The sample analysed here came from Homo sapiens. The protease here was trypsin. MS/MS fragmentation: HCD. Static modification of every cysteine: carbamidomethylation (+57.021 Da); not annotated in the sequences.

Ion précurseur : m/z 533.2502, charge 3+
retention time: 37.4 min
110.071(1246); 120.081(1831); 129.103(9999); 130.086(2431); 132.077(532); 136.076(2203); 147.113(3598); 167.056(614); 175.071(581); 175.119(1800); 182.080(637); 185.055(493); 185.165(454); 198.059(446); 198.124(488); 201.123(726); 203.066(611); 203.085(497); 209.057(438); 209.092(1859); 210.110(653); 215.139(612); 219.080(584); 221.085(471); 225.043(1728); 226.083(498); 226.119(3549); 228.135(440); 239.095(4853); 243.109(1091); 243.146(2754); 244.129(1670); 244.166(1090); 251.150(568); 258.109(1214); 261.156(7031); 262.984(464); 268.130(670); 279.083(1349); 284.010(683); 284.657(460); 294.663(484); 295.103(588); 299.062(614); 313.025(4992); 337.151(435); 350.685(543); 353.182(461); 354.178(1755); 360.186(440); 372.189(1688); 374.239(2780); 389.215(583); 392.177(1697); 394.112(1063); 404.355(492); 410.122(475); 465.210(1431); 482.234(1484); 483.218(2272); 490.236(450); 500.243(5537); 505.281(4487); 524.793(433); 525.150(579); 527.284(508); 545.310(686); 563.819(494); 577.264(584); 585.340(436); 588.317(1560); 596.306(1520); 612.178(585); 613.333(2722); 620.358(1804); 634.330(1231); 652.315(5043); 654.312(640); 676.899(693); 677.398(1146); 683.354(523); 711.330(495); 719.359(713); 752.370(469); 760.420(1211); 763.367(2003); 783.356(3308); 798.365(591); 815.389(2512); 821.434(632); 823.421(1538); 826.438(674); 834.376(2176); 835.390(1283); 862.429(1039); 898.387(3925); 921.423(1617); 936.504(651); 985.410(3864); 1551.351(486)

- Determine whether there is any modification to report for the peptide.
  Yes. Modification list: oxidation on M9.

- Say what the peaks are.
  147.113 (y1), 261.156 (y2), 374.239 (y3), 505.281 (y4), 652.315 (y5), 783.356 (y6), 392.177 (y6++), 898.387 (y7), 985.410 (y8), 243.146 (b2), 372.189 (b3), 500.243 (b4), 613.333 (b5), 350.685 (b6++), 815.389 (b7), 129.103 (y1-H2O), 130.086 (y1-NH3), 244.129 (y2-NH3), 588.317 (y5-CH4SO), 719.359 (y6-CH4SO), 360.186 (y6-CH4SO++), 921.423 (y8-CH4SO), 226.119 (b2-NH3), 354.178 (b3-H2O), 482.234 (b4-H2O), 483.218 (b4-NH3), 596.306 (b5-NH3), 798.365 (b7-NH3), 465.210 (b8-NH3++), 585.340 (a5), 175.071 (int SD-CO), 185.055 (int SD-H2O), 201.123 (int LS), 203.066 (int SD), 228.135 (int IN), 258.109 (int EQ), 279.083 (int MM(+15.99)), 394.112 (int DMM(+15.99)), 410.122 (int MM(+15.99)M), 525.150 (int DMM(+15.99)M)

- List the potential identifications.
  - NKEQLSDMM(+15.99)MINK | 95%

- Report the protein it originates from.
  Ras GTPase-activating-like protein IQGAP1 (IQGAP1, P46940), residues 941 to 953.

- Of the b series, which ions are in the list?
  b2, b3, b4, b5, b6 and b7.

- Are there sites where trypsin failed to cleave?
  After K2; 1 in total.